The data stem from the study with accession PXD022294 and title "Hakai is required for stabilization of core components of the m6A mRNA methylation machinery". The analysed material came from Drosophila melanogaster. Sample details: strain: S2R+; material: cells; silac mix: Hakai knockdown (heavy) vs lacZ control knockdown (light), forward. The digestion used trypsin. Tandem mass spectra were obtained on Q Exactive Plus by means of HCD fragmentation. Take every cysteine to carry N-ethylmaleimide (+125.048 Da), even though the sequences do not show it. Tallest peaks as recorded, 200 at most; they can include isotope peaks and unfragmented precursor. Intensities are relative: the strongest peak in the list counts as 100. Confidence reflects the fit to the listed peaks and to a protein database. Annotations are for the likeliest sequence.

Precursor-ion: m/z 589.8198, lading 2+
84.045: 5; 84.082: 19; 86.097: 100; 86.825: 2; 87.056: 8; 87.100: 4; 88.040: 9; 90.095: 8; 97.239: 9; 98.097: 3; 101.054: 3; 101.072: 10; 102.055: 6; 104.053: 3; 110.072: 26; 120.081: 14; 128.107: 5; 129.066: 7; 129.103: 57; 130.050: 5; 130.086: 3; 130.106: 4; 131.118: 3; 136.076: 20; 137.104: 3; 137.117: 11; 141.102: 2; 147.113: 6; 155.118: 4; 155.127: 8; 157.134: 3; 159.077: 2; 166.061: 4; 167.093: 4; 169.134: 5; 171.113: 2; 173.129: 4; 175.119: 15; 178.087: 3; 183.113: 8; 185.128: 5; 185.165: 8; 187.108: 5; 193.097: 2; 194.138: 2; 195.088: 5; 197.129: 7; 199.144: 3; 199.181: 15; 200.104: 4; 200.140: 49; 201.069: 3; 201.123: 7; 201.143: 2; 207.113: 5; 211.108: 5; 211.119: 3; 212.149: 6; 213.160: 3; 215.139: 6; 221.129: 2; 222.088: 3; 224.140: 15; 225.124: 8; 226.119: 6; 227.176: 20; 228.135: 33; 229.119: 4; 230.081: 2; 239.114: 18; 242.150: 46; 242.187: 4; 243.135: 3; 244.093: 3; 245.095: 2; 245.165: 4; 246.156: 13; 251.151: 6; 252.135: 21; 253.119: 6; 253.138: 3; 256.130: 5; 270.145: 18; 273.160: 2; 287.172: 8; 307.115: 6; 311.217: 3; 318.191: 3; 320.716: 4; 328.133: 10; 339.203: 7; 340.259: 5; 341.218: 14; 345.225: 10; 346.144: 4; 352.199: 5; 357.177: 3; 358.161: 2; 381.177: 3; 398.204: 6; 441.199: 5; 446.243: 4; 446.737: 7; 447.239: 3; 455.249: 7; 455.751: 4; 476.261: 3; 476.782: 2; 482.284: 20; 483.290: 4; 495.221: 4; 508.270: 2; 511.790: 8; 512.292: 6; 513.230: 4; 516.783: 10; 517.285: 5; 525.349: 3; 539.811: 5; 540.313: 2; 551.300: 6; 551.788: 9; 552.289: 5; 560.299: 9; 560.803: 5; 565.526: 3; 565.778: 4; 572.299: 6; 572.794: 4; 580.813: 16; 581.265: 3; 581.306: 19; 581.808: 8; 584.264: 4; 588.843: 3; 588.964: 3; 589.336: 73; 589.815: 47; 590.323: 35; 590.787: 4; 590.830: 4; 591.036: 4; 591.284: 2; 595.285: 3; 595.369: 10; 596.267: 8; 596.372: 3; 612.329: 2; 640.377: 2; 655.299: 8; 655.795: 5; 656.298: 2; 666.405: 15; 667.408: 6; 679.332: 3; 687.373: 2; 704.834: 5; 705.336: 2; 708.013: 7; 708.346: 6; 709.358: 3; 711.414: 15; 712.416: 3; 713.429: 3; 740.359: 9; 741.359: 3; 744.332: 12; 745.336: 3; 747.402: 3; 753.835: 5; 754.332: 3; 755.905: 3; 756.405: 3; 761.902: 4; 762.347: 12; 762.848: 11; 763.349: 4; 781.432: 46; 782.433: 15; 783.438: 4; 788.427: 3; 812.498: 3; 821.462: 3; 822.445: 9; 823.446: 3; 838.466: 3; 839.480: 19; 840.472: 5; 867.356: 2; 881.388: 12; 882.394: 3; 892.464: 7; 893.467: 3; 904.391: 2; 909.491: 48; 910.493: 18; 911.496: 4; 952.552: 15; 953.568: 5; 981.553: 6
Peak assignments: y1 at 175.119, y2 at 246.156, y3 at 345.225, y4 at 482.284, y5 at 595.369, y6 at 666.405, y7 at 781.432, y8 at 909.491, y8^2 at 455.249, y9^2 at 511.790, b2 at 270.145, b3 at 398.204, b4 at 513.230, b5 at 584.264, y8-NH3 at 892.464, y8-H2O^2 at 446.243, y8-NH3^2 at 446.737, b2-H2O at 252.135, b2-NH3 at 253.119, b3-NH3 at 381.177, b4-H2O at 495.221, a1 at 129.066, a2 at 242.150, prec-H2O^2 at 580.813, prec-NH3^2 at 581.306, prec^2 at 589.815, internal-LQD at 357.177, immonium Q-NH3 at 84.045, immonium L/I at 86.097, immonium N at 87.056, immonium D at 88.040, immonium Q at 101.072, immonium H at 110.072, immonium L/I+i at 87.100, b2-H2O+i at 253.138, y8-NH3^2+i at 447.239, y8^2+i at 455.751, y4+i at 483.290, y9^2+i at 512.292, prec-NH3^2+i at 581.808, y5+i at 596.372, y6+i at 667.408, y7+i at 782.433, y7+2i at 783.438, y8-NH3+i at 893.467, y8+i at 910.493, y8+2i at 911.496
Ranked matches:
1. (+42.01)-NLQDALHVAR - 75%
2. none of these - 25%